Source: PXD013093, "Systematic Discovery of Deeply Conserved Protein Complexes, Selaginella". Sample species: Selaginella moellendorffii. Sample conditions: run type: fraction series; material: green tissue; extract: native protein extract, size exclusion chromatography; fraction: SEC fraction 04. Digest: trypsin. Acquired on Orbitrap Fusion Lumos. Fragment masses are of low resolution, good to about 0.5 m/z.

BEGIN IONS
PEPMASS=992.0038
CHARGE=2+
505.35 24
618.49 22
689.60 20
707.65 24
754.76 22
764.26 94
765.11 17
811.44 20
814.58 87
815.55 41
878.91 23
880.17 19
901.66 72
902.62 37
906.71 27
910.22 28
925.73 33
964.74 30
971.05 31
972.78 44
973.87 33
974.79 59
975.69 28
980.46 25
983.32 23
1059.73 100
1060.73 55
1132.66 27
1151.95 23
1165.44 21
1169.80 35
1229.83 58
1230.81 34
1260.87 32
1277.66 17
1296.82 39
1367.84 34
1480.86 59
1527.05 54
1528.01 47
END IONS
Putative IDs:
- LLTEPAEGISASPAEDNLR (good)
Calculated mass: 1981.9956 Da
Error: -1.3 ppm
Explained intensity: 58%
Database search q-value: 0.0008
Ions assigned: 754.76 -> b(7), 764.26 -> y(15)++, 811.44 -> b(8), 814.58 -> y(7), 815.55 -> y(7) isotope, 901.66 -> y(8), 902.62 -> y(8) isotope, 906.71 -> b(9)-H2O, 972.78 -> y(9), 973.87 -> y(9) isotope, 983.32 -> precursor-H2O++, 1059.73 -> y(10), 1060.73 -> y(10) isotope, 1169.80 -> b(12), 1229.83 -> y(12), 1230.81 -> y(12) isotope, 1527.05 -> y(15), 1528.01 -> y(15) isotope